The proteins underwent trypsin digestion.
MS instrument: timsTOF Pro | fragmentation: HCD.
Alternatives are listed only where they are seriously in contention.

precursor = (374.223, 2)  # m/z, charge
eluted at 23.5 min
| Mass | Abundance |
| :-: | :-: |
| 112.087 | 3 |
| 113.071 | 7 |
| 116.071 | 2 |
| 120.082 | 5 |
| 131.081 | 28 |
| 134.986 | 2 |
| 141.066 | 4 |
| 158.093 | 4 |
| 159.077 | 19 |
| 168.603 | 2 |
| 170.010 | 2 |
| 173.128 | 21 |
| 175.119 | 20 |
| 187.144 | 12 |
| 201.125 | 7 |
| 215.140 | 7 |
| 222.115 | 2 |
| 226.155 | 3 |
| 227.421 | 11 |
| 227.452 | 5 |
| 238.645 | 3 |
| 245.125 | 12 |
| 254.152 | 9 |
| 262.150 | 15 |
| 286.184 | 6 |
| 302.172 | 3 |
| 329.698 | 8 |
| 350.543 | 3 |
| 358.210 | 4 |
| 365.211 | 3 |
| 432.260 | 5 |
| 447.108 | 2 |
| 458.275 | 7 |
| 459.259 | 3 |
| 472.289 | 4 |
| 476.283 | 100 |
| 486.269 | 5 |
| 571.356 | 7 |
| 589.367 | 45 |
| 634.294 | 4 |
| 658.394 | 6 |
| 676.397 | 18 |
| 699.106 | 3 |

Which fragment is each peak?
ion	m/z
imm R-NH3	112.087
a2	131.081
b2-H2O	141.066
y1-NH3	158.093
b2	159.077
y1	175.119
int. LT-CO	187.144
int. LT	215.140
y4^2	238.645
y2-NH3	245.125
b3-H2O	254.152
y2	262.150
y5-H2O^2	286.184
int. SLT	302.172
y6-H2O^2	329.698
y3-NH3	358.210
y4-H2O	458.275
y4-NH3	459.259
y4	476.283
y5-H2O	571.356
y5	589.367
y6-H2O	658.394
y6	676.397

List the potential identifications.
ASLTLSR (high, 99%)

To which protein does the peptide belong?
Transmembrane protein 177 (TMEM177, Q53S58), residues 141 to 147.

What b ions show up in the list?
b2.

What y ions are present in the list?
y1, y2, y4, y5 and y6.